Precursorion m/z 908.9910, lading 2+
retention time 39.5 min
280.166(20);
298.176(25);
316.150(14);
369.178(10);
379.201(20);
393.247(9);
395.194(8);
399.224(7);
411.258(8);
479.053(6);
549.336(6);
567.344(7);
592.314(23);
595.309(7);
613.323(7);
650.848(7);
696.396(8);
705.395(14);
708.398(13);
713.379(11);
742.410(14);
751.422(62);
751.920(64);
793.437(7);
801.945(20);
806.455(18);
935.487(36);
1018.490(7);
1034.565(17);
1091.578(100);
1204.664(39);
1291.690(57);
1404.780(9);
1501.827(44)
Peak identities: {"280.166": "internal VTP-H2O", "298.176": "internal VTP", "316.150": "b3", "379.201": "y3", "395.194": "b4-H2O", "399.224": "internal TPLS", "411.258": "internal VTPL", "592.314": "y6", "595.309": "b6-H2O", "613.323": "b6", "705.395": "y7", "708.398": "b7-H2O", "742.410": "y15-H2O++", "751.422": "y15++", "751.920": "y15++ isotope", "793.437": "y16-NH3++", "801.945": "y16++", "806.455": "y8", "935.487": "y9", "1034.565": "y10", "1091.578": "y11", "1204.664": "y12", "1291.690": "y13", "1404.780": "y14", "1501.827": "y15"}
Proposed peptide: DVTPLSLGVETLGGVMTK (prob. 99%)
Chemical formula: C79H137N19O27S; Precursor error: +1.2 ppm; From protein: Chaperone protein DnaK (dnaK, A0AAE6KSK2); Location: 386-403; Specificity: one end was not made by the enzyme; Order taken from the database: D1-V2, G13-V15, M16-K18

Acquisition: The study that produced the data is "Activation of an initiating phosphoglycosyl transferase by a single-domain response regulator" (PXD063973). The sample comes from Myxococcus xanthus DK 1622. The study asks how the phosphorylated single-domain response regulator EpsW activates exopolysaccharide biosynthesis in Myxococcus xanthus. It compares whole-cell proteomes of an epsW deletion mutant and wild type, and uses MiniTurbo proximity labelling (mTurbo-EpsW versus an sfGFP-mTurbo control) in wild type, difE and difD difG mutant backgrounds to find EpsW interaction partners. The sample: strain: DK1622 background; material: cells. Proteins were proteolysed with trypsin. Measured on Orbitrap Exploris 480 (HCD).